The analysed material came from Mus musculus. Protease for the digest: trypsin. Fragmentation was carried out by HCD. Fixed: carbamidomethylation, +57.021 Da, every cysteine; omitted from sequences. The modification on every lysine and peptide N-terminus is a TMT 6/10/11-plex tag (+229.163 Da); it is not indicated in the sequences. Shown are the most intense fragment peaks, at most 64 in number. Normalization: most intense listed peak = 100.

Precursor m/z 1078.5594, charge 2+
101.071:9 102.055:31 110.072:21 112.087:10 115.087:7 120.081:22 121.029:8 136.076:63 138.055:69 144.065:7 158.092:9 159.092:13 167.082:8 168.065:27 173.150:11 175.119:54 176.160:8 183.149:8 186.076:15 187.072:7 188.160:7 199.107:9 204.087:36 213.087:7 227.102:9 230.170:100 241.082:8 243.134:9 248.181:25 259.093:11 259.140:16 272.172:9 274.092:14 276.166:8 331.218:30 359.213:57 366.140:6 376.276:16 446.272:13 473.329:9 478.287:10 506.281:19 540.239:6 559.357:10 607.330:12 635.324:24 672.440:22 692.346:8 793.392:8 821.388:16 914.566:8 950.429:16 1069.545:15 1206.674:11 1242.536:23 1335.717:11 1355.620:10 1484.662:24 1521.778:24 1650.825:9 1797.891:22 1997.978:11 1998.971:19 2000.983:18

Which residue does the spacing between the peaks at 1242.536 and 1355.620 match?
Gap: 113.084 | Match: leucine or isoleucine (L/I) | Residue mass: 113.084

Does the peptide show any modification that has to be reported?
No, none.

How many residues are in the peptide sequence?
16 residues in total.

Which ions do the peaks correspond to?
y1 175.12
y2 276.17
y4 446.27
y5 559.36
y6 672.44
y8 914.57
y10 1206.67
y11 1335.72
y13 1521.78
y14 1650.83
y15 1797.89
b1 359.21
b2 506.28
b3 635.32
b4 692.35
b5 821.39
b6 950.43
b8 1242.54
b9 1355.62
b10 1484.66
y1-17 158.09
y2-17 259.14
a1 331.22
a2 478.29
a3 607.33
a5 793.39
p-18^2 1069.55
EG internal 187.07
EE-18 internal 241.08
LE internal 243.13
EE internal 259.09
imm. E 102.06
imm. R-17 112.09
imm. F 120.08
imm. Y 136.08
intact tag 230.17

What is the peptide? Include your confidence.
EFEGEEEYLEILGITR [0.99]